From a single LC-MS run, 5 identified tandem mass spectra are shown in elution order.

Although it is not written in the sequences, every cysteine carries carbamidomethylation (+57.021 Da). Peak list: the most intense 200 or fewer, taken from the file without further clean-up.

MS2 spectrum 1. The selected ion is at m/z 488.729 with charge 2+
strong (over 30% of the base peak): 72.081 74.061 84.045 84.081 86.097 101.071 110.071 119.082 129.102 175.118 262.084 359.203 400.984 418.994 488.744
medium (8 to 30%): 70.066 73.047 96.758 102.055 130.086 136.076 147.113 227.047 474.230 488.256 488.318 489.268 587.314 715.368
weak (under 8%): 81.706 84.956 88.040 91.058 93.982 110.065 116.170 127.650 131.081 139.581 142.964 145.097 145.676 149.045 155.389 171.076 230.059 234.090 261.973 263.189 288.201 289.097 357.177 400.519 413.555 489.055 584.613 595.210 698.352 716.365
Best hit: TCQLDPSR 0.99
PTMs: only the fixed ones
Interpreted peaks: 70.07 imm. P, 74.06 a1, 84.05 imm. Q-NH3, 86.10 imm. L/I, 88.04 imm. D, 101.07 imm. Q, 175.12 y1, 234.09 a2, 262.08 b2, 357.18 internal-QLD, 359.20 y3, 474.23 y4, 587.31 y5, 715.37 y6, 716.37 y6 iso1

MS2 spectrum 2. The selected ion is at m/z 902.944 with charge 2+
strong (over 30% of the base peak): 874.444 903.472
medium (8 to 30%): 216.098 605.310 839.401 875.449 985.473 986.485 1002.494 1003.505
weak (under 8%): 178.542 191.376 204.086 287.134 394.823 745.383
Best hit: SQATTQSVQPTAACNIK 0.90
PTMs: only the fixed ones
Interpreted peaks: 216.10 b2, 287.13 b3, 605.31 y5, 874.44 y8, 875.45 y8 iso1, 985.47 y9-NH3, 986.49 y9-NH3 iso1, 1002.49 y9, 1003.51 y9 iso1

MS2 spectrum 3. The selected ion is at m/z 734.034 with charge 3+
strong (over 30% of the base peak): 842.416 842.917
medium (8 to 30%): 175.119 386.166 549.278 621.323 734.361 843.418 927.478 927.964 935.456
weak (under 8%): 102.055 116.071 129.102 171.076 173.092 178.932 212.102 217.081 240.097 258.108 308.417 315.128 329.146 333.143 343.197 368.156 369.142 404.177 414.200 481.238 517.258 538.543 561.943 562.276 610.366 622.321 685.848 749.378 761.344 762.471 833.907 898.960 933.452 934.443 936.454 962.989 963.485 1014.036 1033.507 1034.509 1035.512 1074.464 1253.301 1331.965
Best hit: SSTAGIPSEESSTAREPPLQR 0.90
PTMs: none
Interpreted peaks: 102.06 imm. E, 173.09 internal-TA, 175.12 y1, 217.08 internal-SE, 258.11 b3-H2O, 329.15 b4-H2O, 343.20 internal-TAGI, 386.17 b5-H2O, 404.18 b5, 517.26 b6, 610.37 y5, 685.85 y12^2, 833.91 y15-NH3^2, 842.42 y15^2, 842.92 y15^2 iso1, 843.42 y15^2 iso2, 898.96 y16^2, 927.48 y17^2, 962.99 y18^2, 963.49 y18^2 iso1

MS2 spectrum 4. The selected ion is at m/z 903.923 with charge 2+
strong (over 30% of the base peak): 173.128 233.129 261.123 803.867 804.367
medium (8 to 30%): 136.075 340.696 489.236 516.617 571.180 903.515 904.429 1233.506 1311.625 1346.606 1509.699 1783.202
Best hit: SLPYLDDENEDQQLK 0.90
PTMs: none
Interpreted peaks: 136.08 imm. Y, 173.13 a2, 233.13 internal-PY-CO, 261.12 internal-PY, 489.24 internal-PYLD, 803.87 y13^2, 804.37 y13^2 iso1, 1233.51 y10, 1346.61 y11, 1509.70 y12

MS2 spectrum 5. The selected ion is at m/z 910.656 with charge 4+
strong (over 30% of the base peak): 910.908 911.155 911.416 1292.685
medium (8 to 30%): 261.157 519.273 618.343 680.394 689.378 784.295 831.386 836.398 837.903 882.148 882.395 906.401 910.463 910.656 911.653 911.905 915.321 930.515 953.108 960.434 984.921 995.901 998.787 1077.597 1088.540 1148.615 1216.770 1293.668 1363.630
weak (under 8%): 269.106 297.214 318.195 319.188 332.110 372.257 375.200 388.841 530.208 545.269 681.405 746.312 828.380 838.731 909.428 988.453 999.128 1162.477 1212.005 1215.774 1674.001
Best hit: DTDWEHMPDLFFYRDPEEVEKEEQAQNNK 0.90
PTMs: none
Interpreted peaks: 261.16 y2, 332.11 b3, 375.20 y3, 784.30 b6, 831.39 y7, 836.40 y14^2, 906.40 p-NH3^4, 910.66 p^4, 910.91 p^4 iso1, 911.16 p^4 iso2, 915.32 b7, 960.43 y8, 984.92 b15^2, 1088.54 y9, 1162.48 b18^2, 1212.01 b19^2

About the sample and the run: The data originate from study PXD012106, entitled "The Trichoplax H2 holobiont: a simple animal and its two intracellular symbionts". Material from Trichoplax sp. H2 was analysed. Experimental condition: material: whole animals. The digestion used trypsin. The fragmentation method was HCD, and the measurements were made on Q Exactive.